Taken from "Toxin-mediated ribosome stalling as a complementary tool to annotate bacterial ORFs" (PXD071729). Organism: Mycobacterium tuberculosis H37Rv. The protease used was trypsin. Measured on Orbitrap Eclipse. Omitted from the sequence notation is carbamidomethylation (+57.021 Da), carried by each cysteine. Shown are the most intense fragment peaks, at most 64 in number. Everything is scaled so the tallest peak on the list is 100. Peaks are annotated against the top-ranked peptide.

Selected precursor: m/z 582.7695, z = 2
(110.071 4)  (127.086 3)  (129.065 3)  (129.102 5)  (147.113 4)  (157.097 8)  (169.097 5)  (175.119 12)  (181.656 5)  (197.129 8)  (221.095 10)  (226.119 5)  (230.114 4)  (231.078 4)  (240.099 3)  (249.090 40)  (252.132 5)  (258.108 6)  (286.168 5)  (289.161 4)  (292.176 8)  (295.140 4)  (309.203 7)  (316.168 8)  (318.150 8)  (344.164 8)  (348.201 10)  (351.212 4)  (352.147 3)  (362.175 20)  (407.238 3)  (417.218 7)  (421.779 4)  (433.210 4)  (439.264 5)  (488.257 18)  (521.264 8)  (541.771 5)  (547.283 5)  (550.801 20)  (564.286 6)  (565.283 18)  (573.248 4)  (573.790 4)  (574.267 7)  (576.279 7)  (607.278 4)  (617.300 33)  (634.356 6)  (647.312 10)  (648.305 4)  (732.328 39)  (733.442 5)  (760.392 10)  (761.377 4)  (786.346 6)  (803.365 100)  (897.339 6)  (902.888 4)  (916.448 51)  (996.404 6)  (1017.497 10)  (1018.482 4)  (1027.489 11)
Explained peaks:
175.119: y1 +R
289.161: y2 +N
417.218: y3 +Q
488.257: y4 +A
617.300: y5 +E
732.328: y6 +D
803.365: y7 +A
916.448: y8 +I
1017.497: y9 +T
249.090: b2 +M[Oxidation]T
362.175: b3 +I
433.210: b4 +A
231.078: b2-H2O
344.164: b3-H2O
221.095: a2
Proposed peptides:
#1 M[Oxidation]TIADEAQNR: almost certain, 99%
Formula: C45H77N15O19S
Error: +0.3 ppm
Cleavages seen: 9 of 9
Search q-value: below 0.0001
Protein: Uncharacterized protein Rv1265 (Rv1265, P9WM49)
Species: Mycobacterium tuberculosis
Observed mass: 1163.524 Da
Order taken from the database: none